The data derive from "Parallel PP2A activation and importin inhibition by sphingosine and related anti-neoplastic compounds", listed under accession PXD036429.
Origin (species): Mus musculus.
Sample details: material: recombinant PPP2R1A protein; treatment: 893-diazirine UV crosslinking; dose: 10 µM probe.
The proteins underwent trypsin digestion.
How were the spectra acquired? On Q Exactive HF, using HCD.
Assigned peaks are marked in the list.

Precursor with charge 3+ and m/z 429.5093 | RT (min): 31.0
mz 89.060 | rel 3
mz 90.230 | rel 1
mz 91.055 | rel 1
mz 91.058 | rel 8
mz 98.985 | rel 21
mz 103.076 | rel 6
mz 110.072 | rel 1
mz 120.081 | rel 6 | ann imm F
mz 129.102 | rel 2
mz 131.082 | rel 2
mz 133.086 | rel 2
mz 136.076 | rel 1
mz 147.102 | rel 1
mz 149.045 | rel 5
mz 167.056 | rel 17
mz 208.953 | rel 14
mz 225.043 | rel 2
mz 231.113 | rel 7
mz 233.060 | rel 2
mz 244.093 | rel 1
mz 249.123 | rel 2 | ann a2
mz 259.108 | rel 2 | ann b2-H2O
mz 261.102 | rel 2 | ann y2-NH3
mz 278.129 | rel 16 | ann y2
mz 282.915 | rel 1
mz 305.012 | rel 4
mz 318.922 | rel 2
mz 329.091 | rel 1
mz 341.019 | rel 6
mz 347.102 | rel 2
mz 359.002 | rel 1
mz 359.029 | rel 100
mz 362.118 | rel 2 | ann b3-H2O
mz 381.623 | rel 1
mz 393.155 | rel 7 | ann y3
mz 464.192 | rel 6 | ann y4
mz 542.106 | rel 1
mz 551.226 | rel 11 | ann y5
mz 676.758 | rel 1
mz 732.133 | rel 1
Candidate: EFCENLSADCR
ID confidence: very likely
Modifications: none; Calculated monoisotopic mass: 1285.5067 Da; Bonds covered: 4 of 10; Source protein: Serine/threonine-protein phosphatase 2A 65 kDa regulatory subunit A alpha isoform (Ppp2r1a, Q76MZ3); Protein's organism: Mus musculus; Precursor neutral mass: 1285.506 Da; Stretches of unproven order: E1-L6, C10-R11